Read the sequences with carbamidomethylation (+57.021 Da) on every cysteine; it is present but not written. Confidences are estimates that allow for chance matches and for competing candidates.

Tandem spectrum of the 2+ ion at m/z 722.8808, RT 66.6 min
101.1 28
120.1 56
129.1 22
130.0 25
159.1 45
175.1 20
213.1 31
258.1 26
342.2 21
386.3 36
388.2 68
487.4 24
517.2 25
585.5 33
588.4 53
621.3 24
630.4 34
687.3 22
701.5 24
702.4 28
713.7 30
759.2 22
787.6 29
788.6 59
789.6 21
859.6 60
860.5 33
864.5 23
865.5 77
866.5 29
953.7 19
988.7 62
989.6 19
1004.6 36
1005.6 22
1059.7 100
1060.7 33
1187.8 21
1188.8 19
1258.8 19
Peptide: WAQAEASLASLAAR, 0.99
Elemental formula: C63H101N19O20
Calculated monoisotopic mass: 1443.7470 Da
Mass error: +0.0 ppm
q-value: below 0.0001
From protein: Myosin J (TGME49_257470, A0A125YHI7)
Position in protein: 1382-1395
Neutral mass: 1443.747 Da
Order not shown by the fragments: S10-A13
Annotation:
101.1 28 ?
120.1 56 ?
129.1 22 ?
130.0 25 ?
159.1 45 ?
175.1 20 y1
213.1 31 ?
258.1 26 b2
342.2 21 ?
386.3 36 b3
388.2 68 ?
487.4 24 ?
517.2 25 y5
585.5 33 ?
588.4 53 y6
621.3 24 ?
630.4 34 ?
687.3 22 ?
701.5 24 y7
702.4 28 ?
713.7 30 precursor-H2O^2+
759.2 22 ?
787.6 29 ?
788.6 59 y8
789.6 21 y8 M+1
859.6 60 y9
860.5 33 y9 M+1
864.5 23 ?
865.5 77 ?
866.5 29 ?
953.7 19 ?
988.7 62 y10
989.6 19 y10 M+1
1004.6 36 ?
1005.6 22 ?
1059.7 100 y11
1060.7 33 y11 M+1
1187.8 21 y12
1188.8 19 y12 M+1
1258.8 19 y13

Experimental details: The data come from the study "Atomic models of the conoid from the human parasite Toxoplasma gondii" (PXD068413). The sample was taken from Toxoplasma gondii. The protease here was trypsin. Instrument of acquisition: Orbitrap Eclipse. The fragment scans are low resolution (about ±0.5 m/z).